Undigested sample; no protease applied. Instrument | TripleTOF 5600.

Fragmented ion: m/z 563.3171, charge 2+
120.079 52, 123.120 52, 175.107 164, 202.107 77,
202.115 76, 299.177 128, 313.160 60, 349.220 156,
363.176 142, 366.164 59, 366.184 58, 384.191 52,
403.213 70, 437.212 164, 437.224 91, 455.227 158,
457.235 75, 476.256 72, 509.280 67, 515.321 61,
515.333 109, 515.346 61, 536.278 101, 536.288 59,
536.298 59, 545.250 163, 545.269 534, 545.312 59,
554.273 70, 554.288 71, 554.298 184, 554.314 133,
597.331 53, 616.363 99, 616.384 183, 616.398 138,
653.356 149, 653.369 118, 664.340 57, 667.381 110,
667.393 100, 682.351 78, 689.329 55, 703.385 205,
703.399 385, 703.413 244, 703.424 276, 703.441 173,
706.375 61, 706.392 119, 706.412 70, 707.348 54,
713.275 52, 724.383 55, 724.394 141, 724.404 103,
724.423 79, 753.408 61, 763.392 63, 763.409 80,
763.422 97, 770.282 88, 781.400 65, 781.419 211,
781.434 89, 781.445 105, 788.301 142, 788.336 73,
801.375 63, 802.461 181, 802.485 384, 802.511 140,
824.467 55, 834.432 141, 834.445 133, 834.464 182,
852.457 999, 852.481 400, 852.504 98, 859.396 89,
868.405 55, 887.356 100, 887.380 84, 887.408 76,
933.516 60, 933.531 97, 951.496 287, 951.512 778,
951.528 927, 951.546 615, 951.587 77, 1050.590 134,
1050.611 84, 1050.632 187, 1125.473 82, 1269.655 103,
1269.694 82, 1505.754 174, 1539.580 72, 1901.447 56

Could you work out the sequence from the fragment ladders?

The neutral mass calculated from the precursor m/z 563.3171 and charge 2+ is 1124.620 Da.

b series, N-terminal residue first, counted from a proton (1.007):
b? 384.191: +383.184 = a stretch that the mass alone does not identify
b? 455.227: +71.036 = A
b? 554.298: +99.071 = V
b? 653.356: +99.058 = V
b? 724.394: +71.038 = A
b? 781.419: +57.025 = G
b? 852.457: +71.038 = A
b? 951.528: +99.071 = V
b? 1050.590: +99.062 = V
Going from the last b ion to the whole peptide (MH+ minus water): 57.03 = G

So far the sequence reads [383.184 Da]AVVAGAVVG, with masses in place of the unread parts.

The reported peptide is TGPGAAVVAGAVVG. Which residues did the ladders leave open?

383.184 Da is TGPGA, whose residues add up to 383.180.
Peptide mass: 1124.619 Da (calculated).

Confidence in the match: 99%
Identified fragments:
175.107	y2
366.184	b5-H2O
384.191	b5
437.212	b6-H2O
455.227	b6
536.278	b7-H2O
554.298	b7
554.314	prec-H2O++
653.356	b8
706.392	b9-H2O
724.394	b9
763.409	b10-H2O
781.419	b10
824.467	a11
834.445	b11-H2O
852.457	b11
933.516	b12-H2O
951.528	b12
1050.590	b13